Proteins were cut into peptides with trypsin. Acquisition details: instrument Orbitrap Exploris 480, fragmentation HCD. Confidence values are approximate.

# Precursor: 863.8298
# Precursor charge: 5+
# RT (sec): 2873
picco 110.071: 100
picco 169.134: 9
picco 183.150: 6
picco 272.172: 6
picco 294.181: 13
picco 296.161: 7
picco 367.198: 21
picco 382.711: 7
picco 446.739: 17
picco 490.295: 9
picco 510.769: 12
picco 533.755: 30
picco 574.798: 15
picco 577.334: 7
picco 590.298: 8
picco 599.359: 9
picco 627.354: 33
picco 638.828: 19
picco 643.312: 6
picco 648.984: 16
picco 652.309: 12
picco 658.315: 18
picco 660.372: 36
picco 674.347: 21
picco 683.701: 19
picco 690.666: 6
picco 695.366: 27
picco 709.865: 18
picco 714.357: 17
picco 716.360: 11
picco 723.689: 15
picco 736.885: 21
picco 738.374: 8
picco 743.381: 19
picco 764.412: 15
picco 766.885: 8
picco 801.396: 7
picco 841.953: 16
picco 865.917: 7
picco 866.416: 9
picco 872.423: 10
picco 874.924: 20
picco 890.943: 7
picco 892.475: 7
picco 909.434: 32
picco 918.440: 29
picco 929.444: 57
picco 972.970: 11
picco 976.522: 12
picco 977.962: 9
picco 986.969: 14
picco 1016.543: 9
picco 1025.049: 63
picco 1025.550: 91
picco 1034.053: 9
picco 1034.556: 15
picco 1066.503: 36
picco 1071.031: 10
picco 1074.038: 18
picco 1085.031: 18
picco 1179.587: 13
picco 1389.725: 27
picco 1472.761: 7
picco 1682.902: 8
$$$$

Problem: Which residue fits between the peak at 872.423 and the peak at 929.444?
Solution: A residue mass of 57.021, that of glycine (G), matches the observed gap of 57.021.

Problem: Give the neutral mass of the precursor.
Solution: 4314.113 Da, calculated as (m/z − 1.00728) × 5.

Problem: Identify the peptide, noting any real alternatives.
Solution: (+304.21)-GQHHQQQQAAGGSESHPVPPTAPLT(+79.97)PLLHGEGASQQPR, probability 99%

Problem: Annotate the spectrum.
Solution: 110.07 -> H immonium, 272.17 -> y2, 294.18 -> PVP internal, 296.16 -> PPT internal, 367.20 -> PPTA internal, 382.71 -> b4^2, 446.74 -> b5^2, 490.30 -> b2, 510.77 -> b6^2, 533.76 -> y10^2, 574.80 -> b7^2, 577.33 -> PPTAPL internal, 590.30 -> y11^2, 599.36 -> a3, 627.35 -> b3, 638.83 -> b8^2, 658.32 -> b16^3, 674.35 -> b9^2, 690.67 -> b17^3, 695.37 -> y13^2, 709.87 -> b10^2, 716.36 -> y20^3, 723.69 -> b18^3, 736.89 -> y14-H3PO4^2, 738.37 -> b11^2, 743.38 -> y7, 764.41 -> b4, 766.89 -> b12^2, 801.40 -> b13-H2O^2, 841.95 -> y16-H3PO4^2, 865.92 -> b14-H2O^2, 866.42 -> b14-NH3^2, 872.42 -> y8, 874.92 -> b14^2, 890.94 -> y16^2, 892.48 -> b5, 909.43 -> b15-H2O^2, 918.44 -> b15^2, 929.44 -> y9, 976.52 -> y19-H3PO4^2, 977.96 -> b16-H2O^2, 986.97 -> b16^2, 1025.05 -> y20-H3PO4^2, 1025.55 -> y20-H3PO4^2 iso1, 1066.50 -> y10, 1074.04 -> y20^2, 1085.03 -> b18^2, 1179.59 -> y11, 1389.73 -> y13, 1472.76 -> y14-H3PO4, 1682.90 -> y16-H3PO4

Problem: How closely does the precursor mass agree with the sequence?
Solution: Computed m/z 863.8274, giving +2.8 ppm error.

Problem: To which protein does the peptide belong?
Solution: 7SK snRNA methylphosphate capping enzyme (MEPCE, Q7L2J0), residues 267 to 304.